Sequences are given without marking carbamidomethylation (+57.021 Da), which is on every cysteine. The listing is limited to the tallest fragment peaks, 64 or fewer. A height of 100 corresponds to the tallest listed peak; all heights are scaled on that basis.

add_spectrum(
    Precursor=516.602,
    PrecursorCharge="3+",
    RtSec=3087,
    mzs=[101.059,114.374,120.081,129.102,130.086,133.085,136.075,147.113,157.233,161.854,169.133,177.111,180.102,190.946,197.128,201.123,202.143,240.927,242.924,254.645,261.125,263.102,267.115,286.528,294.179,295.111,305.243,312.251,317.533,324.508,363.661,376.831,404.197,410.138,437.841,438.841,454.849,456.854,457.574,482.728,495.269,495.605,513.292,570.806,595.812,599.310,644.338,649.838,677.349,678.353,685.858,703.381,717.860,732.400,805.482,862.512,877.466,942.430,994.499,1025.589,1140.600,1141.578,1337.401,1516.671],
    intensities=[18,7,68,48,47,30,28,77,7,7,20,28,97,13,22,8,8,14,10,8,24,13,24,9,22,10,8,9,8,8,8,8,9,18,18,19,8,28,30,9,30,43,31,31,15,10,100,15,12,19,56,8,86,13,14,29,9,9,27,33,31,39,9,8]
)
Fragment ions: 644.338 y10^2+, 717.860 y11^2+, 147.113 y1, 120.081 Imm-F, 685.858 y11-64^2+, 129.102 y1-18, 130.086 y1-17, 495.605 parent-64^3+ isotope, 1025.589 y8, 570.806 y9^2+, 513.292 y8^2+, 1140.600 y9, 495.269 parent-64^3+, 862.512 y7, 136.075 Imm-Y, 267.115 internal M[+15.9949]F-28, 261.125 b2, 294.179 y2, 197.128 b2-64, 410.138 internal M[+15.9949]FD, 805.482 y6, 263.102 internal FD, 295.111 internal M[+15.9949]F
Candidates, best first: {"IM[+15.9949]FDYGLRELFK": 0.99}
Formula: C73H110N16O19S; Theoretical neutral mass: 1546.7854 Da; Bond coverage: 8 of 11; From protein: Rab GTPase-activating protein 1 (RABGAP1, Q9Y3P9); Species: Homo sapiens; Measured neutral mass: 1546.784 Da

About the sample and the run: Organism(s): Homo sapiens. The digestion used trypsin. Which fragmentation method? HCD.